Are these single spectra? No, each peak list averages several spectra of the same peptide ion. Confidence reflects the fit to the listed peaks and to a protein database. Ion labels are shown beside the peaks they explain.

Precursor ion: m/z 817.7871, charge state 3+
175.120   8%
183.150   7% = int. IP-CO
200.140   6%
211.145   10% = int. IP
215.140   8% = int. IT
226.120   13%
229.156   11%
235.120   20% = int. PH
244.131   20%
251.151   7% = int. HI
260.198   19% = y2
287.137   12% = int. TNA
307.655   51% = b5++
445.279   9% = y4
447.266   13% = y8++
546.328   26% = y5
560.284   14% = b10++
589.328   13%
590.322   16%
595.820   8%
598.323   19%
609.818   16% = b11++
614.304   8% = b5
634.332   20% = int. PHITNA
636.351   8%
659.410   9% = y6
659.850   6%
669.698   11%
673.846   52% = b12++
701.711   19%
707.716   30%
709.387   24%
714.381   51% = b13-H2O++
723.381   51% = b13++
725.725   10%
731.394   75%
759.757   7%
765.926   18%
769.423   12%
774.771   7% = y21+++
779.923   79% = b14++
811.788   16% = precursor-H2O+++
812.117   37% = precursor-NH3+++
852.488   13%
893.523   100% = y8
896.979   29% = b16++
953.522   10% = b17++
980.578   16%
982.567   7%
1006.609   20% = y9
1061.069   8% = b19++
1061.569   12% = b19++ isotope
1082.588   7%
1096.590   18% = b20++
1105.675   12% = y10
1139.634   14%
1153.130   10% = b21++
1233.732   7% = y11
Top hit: ERRGDYLGATVQVIPHITNAIK
Assignment confidence: very strong, 99%
Formula: C108H179N33O32
Intensity explained: 66%
From protein: CTP synthase (pyrG, P0A7E5)
Position in protein: 103-124
Species: Escherichia coli

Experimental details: Sample species: Escherichia coli. Peptides were fragmented with HCD.